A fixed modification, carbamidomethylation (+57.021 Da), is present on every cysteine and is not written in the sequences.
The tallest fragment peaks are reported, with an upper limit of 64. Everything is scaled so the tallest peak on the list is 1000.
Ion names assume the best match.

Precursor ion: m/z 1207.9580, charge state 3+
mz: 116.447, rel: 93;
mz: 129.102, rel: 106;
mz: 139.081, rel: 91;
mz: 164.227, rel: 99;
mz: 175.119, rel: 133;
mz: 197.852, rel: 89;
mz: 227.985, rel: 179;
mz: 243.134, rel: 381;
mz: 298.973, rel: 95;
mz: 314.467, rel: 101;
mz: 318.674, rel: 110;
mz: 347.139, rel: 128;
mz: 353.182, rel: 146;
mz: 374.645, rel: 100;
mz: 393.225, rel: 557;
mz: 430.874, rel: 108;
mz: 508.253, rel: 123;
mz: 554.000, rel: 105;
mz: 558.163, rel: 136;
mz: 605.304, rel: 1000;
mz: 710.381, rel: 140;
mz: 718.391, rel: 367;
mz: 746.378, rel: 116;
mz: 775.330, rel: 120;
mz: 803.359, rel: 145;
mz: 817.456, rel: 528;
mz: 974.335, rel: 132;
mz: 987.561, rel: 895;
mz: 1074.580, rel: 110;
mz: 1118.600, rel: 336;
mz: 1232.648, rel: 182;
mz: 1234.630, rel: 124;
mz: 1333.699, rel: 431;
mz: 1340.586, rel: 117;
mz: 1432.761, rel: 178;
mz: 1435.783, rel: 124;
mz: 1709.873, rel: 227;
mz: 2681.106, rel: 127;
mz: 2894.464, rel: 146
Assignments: 175.12 is y1 +R, 393.23 is y3 +FA, 508.25 is y4 +D, 605.30 is y5 +P, 718.39 is y6 +I, 817.46 is y7 +V, 987.56 is y9 +GI, 1118.60 is y10 +M, 1232.65 is y11 +N, 1333.70 is y12 +T, 1432.76 is y13 +V, 243.13 is b2 +LE, 803.36 is b7, 1709.87 is b16-H2O, 347.14 is int. M(ox)QA
Top candidate: LEVADM(ox)QAELVTKPSVSVEFVTNMGIVIPDFAR
Confidence in the match: 90%
PTMs: oxidation on M6
Share of listed intensity explained: 67%
Bond coverage: 13 of 32
Order not fixed by the main ion series: L1-E2, V3-Q7, A8-F20, G25-I26, F31-A32

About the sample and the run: The protease used was trypsin. Analysis was carried out on Q Exactive.